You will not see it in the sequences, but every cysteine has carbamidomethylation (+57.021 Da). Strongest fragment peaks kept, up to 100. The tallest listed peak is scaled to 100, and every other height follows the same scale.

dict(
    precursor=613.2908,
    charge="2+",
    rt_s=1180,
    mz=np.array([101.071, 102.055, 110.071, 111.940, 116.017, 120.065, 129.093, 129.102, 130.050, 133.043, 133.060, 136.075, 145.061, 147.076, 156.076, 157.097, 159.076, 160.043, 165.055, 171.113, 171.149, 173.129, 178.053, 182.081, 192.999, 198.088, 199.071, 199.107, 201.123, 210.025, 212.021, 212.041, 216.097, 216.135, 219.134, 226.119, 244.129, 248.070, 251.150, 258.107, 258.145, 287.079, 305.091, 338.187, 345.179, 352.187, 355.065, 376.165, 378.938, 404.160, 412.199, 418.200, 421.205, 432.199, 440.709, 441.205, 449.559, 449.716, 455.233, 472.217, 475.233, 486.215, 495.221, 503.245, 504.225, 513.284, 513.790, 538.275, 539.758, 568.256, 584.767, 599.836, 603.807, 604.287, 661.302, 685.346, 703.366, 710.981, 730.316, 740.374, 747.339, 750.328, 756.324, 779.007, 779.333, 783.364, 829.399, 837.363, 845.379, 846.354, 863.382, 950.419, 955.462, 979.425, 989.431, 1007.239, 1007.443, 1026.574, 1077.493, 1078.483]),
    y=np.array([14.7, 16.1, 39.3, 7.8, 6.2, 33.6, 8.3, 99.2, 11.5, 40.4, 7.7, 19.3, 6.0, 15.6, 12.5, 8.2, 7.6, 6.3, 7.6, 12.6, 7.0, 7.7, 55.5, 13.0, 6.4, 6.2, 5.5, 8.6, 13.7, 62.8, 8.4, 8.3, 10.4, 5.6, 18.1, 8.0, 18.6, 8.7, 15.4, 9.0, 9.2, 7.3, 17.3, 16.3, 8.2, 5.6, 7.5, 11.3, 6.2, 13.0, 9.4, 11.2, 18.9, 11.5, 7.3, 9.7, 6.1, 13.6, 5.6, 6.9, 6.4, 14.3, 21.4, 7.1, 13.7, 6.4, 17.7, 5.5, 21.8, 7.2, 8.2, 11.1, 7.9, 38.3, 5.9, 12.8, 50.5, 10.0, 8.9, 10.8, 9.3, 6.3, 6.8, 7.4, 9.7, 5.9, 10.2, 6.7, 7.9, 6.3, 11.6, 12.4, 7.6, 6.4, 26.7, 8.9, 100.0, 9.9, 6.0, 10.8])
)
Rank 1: TGTKDTVCSGVT
Conf.: 99%
Mods: only the fixed ones
Chemical formula: C48H84N14O21S
Mass error: +1.2 ppm
Bond coverage: 8 of 11
Peptide ends: one end was not made by the enzyme
Order not fixed by the main ion series: T1-G2, T3-D5
Peak annotations: {"y1-H2O": 102.055, "y1": 120.065, "immonium C(cam)": 133.043, "b2": 159.076, "y2-H2O": 201.123, "y2": 219.134, "internal-SGV-H2O": 226.119, "internal-SGV": 244.129, "y3-H2O": 258.145, "internal-CSG-H2O": 287.079, "internal-CSG": 305.091, "y4-H2O": 345.179, "b7++": 352.187, "internal-VCSG": 404.160, "b8++": 432.199, "b5-NH3": 486.215, "b10-H2O++": 495.221, "b5": 503.245, "b10++": 504.225, "b6": 604.287, "b7-H2O": 685.346, "b7": 703.366, "b8-H2O": 845.379, "b8-NH3": 846.354, "b8": 863.382, "b9": 950.419, "b10-H2O": 989.431, "b10": 1007.443}

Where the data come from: The sample was taken from Homo sapiens. Protease for the digest: chymotrypsin. Peptides were fragmented with HCD and the spectra were recorded on Q Exactive Plus.